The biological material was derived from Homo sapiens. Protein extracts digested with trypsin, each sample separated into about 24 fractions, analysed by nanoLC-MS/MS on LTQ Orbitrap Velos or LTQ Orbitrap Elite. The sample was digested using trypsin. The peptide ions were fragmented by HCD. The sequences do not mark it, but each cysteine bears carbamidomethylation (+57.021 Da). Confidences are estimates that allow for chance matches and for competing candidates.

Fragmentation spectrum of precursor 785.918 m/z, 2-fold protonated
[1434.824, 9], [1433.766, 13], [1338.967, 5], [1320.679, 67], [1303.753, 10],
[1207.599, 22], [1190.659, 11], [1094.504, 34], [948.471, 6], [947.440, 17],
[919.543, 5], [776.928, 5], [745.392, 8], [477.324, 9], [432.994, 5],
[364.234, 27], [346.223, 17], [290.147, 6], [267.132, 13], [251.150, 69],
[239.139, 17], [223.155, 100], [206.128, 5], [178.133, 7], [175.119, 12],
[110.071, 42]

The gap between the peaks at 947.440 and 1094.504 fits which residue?
Taking the difference yields 147.064, in agreement with phenylalanine (F), residue mass 147.068.

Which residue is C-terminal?
That is arginine (R).

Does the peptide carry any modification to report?
Negative.

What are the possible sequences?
{"HILIFSDVVQEDR": 0.90}

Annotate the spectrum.
110.071 (Imm-H), 175.119 (y1), 223.155 (a2), 251.150 (b2), 290.147 (y2), 346.223 (b3-H2O), 364.234 (b3), 477.324 (b4), 745.392 (y6), 947.440 (y8), 1094.504 (y9), 1207.599 (y10), 1320.679 (y11), 1433.766 (y12)

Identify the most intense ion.
mz=223.155; ion=a2; description=the first 2 residues (HI), charge 1+, minus CO

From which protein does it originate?
Myosin-binding protein C, fast-type (MYBPC2, Q14324), residues 404 to 416.

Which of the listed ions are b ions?
b2, b3 and b4.